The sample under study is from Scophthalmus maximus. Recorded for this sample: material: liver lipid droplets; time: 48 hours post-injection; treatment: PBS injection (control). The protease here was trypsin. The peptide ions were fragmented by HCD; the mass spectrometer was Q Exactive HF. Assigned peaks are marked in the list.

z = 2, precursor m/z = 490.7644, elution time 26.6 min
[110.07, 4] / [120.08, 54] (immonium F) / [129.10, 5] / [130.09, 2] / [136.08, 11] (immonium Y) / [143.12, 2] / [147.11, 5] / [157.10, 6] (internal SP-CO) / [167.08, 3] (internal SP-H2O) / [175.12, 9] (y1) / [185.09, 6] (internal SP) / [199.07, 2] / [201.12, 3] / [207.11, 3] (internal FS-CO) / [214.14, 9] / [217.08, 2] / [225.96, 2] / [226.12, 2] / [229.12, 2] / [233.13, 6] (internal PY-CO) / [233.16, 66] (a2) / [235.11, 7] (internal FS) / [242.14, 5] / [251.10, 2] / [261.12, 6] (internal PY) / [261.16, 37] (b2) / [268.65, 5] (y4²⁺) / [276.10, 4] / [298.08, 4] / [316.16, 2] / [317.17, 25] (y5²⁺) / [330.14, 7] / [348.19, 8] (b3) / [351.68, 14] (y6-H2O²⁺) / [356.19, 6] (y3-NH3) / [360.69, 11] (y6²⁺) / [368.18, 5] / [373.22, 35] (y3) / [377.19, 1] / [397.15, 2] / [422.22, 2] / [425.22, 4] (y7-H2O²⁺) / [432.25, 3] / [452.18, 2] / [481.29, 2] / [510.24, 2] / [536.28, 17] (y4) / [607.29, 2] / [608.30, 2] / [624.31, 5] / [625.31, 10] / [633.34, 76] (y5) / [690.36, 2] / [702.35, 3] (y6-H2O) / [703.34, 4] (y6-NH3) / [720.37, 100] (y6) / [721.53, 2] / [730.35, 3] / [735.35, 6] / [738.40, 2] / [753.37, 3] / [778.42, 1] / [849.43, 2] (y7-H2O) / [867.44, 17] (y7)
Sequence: LFSPYPTR (prob. 0.99)
Molecular formula: C47H69N11O12 | Calculated monoisotopic mass: 979.5127 Da | Precursor mass error: +1.6 ppm | Intensity explained: 82% | Bonds covered: 6 of 7 | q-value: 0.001 | Observed mass: 979.514 Da | Order not shown by the fragments: P6-T7